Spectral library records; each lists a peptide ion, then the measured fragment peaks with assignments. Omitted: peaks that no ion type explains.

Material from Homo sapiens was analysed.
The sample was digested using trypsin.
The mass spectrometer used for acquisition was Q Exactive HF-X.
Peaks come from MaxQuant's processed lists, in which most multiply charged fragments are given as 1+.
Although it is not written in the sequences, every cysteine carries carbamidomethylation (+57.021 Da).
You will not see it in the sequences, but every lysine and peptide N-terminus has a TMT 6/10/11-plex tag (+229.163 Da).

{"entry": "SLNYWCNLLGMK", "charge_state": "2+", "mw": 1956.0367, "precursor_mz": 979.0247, "moz": [136.08, 159.09, 230.17, 289.21, 317.20, 376.28, 388.16, 402.29, 430.29, 507.32, 544.33, 564.34, 677.42, 679.40, 707.39, 790.51, 865.48, 893.47, 904.54, 970.51, 1053.50, 1064.58, 1167.54, 1250.65, 1280.63, 1393.72, 1957.04], "intensity": [7.5, 10.4, 100.0, 8.1, 17.6, 37.6, 4.6, 6.7, 15.4, 8.1, 25.7, 37.7, 18.2, 14.1, 20.0, 5.7, 6.0, 11.4, 4.5, 5.9, 5.5, 8.8, 21.9, 6.8, 6.7, 5.1, 47.6], "annotation": ["immonium Y", "immonium W", "intact tag", "a(1)", "b(1)", "y(1)", "int CNL", "a(2)", "b(2)", "y(2)", "b(3)", "y(3)", "y(4)", "a(4)", "b(4)", "y(5)", "a(5)", "b(5)", "y(6)", "p-NH3^2", "b(6)", "y(7)", "b(7)", "y(8)", "b(8)", "b(9)", "p"]}
How sure: confident, 99%

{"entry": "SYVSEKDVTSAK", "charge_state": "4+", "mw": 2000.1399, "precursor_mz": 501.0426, "moz": [102.05, 136.08, 159.08, 161.09, 171.08, 187.11, 189.09, 217.08, 230.17, 317.20, 376.28, 447.31, 452.27, 480.27, 534.35, 551.34, 574.34, 579.33, 602.34, 635.39, 648.35, 666.37, 689.37, 1124.67, 1152.67, 1249.69, 1267.69, 1338.77, 1366.76, 1449.80], "intensity": [4.3, 3.7, 1.8, 2.1, 3.5, 3.4, 3.1, 2.3, 46.1, 8.4, 37.7, 25.1, 4.7, 41.8, 30.1, 2.8, 2.1, 16.1, 10.8, 20.1, 4.4, 2.6, 17.4, 3.8, 11.5, 4.0, 100.0, 4.6, 4.7, 2.3], "annotation": ["immonium E", "immonium Y", "int SA", "int TS-CO", "int TS-H2O", "int VS", "int TS", "int SE", "intact tag", "b(1)", "y(1)", "y(2)", "a(2)", "b(2)", "y(3)", "a(3)", "int SEK", "b(3)", "int EKD", "y(4)", "b(4)-H2O", "b(4)", "int SEKD", "a(6)", "b(6)", "b(7)-H2O", "b(7)", "a(8)", "b(8)", "b(9)-H2O"]}
How sure: confident, 99%

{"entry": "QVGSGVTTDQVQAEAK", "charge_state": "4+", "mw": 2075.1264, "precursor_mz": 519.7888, "moz": [101.07, 102.05, 230.17, 358.23, 376.28, 447.31, 457.30, 514.32, 576.36, 583.34, 601.35, 647.39, 658.37, 757.44, 775.45], "intensity": [19.5, 12.1, 100.0, 23.4, 61.5, 49.1, 13.9, 13.1, 26.5, 10.8, 20.9, 28.6, 56.8, 22.7, 16.5], "annotation": ["immonium Q", "immonium E", "intact tag", "b(1)", "y(1)", "y(2)", "b(2)", "b(3)", "y(3)", "b(4)-H2O", "b(4)", "y(4)", "b(5)", "b(6)", "y(5)"]}
How sure: confident, 99%

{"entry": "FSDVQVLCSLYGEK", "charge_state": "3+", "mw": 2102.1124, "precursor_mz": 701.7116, "moz": [101.07, 102.05, 120.08, 133.04, 136.08, 173.13, 183.11, 185.16, 201.12, 213.16, 220.08, 228.13, 230.06, 230.17, 248.07, 274.12, 343.14, 361.15, 376.28, 377.24, 487.31, 505.32, 562.34, 579.30, 678.37, 725.40, 778.43, 806.43, 838.49, 877.50, 905.49, 925.52, 1018.58, 1085.55, 1247.63], "intensity": [8.3, 2.2, 4.3, 7.3, 14.0, 2.5, 2.9, 1.9, 1.9, 1.8, 1.8, 2.4, 2.1, 21.9, 2.9, 1.7, 7.0, 3.0, 27.5, 2.2, 2.0, 11.9, 57.0, 38.9, 41.8, 43.7, 5.6, 100.0, 6.0, 3.8, 56.9, 8.7, 13.2, 5.4, 5.0], "annotation": ["immonium Q", "immonium E", "immonium F", "immonium C(cam)", "immonium Y", "int SL-CO", "int SL-H2O", "int VL-CO", "int SL", "int VL", "int CS-CO", "int VQ", "int CS-H2O", "intact tag", "int CS", "int LC", "int LCS-H2O", "int LCS", "y(1)", "b(1)", "y(2)-H2O", "y(2)", "y(3)", "b(3)", "b(4)", "y(4)", "a(5)", "b(5)", "y(5)", "a(6)", "b(6)", "y(6)", "b(7)", "y(7)", "b(9)-H2O"]}
How sure: confident, 99%